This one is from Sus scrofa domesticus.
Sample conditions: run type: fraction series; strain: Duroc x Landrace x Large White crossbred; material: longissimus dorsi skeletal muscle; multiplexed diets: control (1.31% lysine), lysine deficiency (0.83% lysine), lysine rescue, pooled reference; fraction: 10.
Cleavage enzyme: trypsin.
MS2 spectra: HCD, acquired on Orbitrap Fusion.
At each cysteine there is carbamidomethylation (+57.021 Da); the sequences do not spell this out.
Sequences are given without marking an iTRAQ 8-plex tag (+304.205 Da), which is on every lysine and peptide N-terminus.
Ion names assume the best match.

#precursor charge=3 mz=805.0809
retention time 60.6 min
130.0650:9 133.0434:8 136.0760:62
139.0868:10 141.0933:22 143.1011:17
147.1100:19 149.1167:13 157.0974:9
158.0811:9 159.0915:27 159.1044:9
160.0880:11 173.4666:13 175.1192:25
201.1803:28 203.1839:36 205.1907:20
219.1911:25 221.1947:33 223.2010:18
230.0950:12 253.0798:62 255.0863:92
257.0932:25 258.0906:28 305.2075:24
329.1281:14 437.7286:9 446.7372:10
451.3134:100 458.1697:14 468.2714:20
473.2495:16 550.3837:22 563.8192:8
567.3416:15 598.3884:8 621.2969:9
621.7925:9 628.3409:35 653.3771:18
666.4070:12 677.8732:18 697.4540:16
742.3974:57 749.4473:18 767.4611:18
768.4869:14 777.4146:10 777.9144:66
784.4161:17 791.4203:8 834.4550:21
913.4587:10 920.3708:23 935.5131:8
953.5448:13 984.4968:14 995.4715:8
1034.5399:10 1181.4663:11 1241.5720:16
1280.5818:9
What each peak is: [(136.0760, "immonium Y"), (175.1192, "y1+"), (791.4203, "b6+"), (995.4715, "y8+"), (1034.5399, "b9+")]
Peptide call: GTGGVDTAAVADVYDISNIDR
Reliability: 0.60